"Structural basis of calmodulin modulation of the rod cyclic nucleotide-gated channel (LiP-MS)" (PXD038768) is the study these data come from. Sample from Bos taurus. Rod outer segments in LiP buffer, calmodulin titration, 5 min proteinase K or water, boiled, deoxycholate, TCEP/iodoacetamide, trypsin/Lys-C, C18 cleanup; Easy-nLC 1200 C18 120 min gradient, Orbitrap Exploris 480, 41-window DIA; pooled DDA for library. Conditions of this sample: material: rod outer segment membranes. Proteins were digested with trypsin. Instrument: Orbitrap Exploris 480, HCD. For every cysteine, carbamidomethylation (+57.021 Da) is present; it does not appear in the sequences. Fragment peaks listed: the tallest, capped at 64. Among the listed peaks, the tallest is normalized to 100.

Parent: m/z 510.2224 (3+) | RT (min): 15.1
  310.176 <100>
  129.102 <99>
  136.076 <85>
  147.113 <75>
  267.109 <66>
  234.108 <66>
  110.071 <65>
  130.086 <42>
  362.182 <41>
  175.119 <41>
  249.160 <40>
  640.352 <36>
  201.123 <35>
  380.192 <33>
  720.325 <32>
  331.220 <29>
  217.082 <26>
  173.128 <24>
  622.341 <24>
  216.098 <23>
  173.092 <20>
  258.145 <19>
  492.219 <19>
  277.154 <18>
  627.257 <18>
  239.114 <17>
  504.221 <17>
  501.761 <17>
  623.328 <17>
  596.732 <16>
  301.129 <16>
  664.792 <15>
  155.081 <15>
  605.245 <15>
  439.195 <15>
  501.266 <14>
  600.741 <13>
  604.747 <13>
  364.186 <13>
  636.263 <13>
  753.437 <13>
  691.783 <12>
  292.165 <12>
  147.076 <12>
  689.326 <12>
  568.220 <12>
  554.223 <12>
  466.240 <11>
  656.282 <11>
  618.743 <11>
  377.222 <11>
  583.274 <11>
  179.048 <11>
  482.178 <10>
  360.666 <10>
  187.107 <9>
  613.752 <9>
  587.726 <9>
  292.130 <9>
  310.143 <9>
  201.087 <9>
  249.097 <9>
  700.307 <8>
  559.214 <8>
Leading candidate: none found